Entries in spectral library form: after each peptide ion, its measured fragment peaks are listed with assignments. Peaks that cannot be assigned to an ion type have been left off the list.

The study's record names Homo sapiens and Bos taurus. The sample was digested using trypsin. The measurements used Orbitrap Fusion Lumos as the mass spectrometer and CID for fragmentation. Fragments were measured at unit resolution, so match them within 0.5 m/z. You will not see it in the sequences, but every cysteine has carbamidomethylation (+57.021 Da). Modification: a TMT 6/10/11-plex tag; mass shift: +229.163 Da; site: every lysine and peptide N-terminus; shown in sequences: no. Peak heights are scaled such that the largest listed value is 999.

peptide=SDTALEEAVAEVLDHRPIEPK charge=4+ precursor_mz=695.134
{376.23, 143} "y1+"
{423.81, 232} "b6++"
{473.32, 213} "y2+"
{488.41, 360} "b7++"
{521.27, 495} "y11+++"
{523.88, 453} "b8++"
{545.08, 109} "y12+++"
{553.45, 816} "y7++"
{573.38, 316} "b9++"
{578.14, 175} "y13+++"
{604.28, 260} "b4+"
{605.28, 75} "b4+ iso1"
{609.22, 130} "b10++"
{610.71, 153} "y8++"
{644.68, 105} "y15+++"
{656.16, 153} "b16+++"
{667.50, 402} "y9++"
{673.46, 75} "b11++"
{717.12, 601} "y10++"
{769.29, 203} "b19+++"
{781.65, 440} "y11++"
{812.45, 84} "y5+"
{817.11, 999} "y12++"
{846.39, 171} "b6+"
{847.41, 69} "b6+ iso1"
{866.65, 319} "y13++"
{975.40, 102} "b7+"
{983.63, 74} "b16++"
{1046.45, 186} "b8+"
{1047.39, 87} "b8+ iso1"
{1145.48, 69} "b9+"
Est. probability: 0.99

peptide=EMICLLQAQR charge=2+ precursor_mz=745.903
{359.20, 466} "b1+"
{490.24, 460} "b2+"
{502.33, 194} "y4+"
{603.36, 461} "b3+"
{728.30, 728} "y6+"
{729.14, 180} "y6+ iso1"
{736.88, 178} "precursor-H2O++"
{763.35, 468} "b4+"
{876.40, 601} "b5+"
{877.46, 272} "b5+ iso1"
{888.42, 999} "y7+"
{889.49, 350} "y7+ iso1"
{989.52, 583} "b6+"
{990.53, 372} "b6+ iso1"
{1001.56, 579} "y8+"
{1002.56, 283} "y8+ iso1"
{1117.56, 336} "b7+"
{1132.57, 599} "y9+"
{1133.57, 430} "y9+ iso1"
Est. probability: 0.99

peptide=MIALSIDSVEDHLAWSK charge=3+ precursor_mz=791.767
{376.37, 122} "y1+"
{463.29, 323} "y2+"
{464.32, 53} "y2+ iso1"
{485.75, 80} "y6++"
{649.39, 710} "y3+"
{650.39, 228} "y3+ iso1"
{658.38, 66} "b4+"
{700.87, 206} "y10++"
{720.41, 999} "y4+"
{721.42, 365} "y4+ iso1"
{727.34, 52} "b5-H2O+"
{745.48, 51} "b5+"
{761.89, 61} "b12-H2O++"
{770.89, 450} "b12++"
{827.44, 553} "b13++"
{833.48, 262} "y5+"
{834.48, 171} "y5+ iso1"
{840.53, 58} "b6-H2O+"
{853.92, 66} "b14-H2O++"
{862.95, 565} "b14++"
{955.99, 118} "b15++"
{970.54, 83} "y6+"
{973.52, 281} "b7+"
{974.53, 131} "b7+ iso1"
{990.47, 74} "b16-H2O++"
{999.46, 52} "b16++"
{1060.62, 61} "b8+"
{1085.53, 57} "y7+"
{1288.67, 72} "b10+"
{1403.67, 194} "b11+"
{1404.63, 169} "b11+ iso1"
Est. probability: 0.99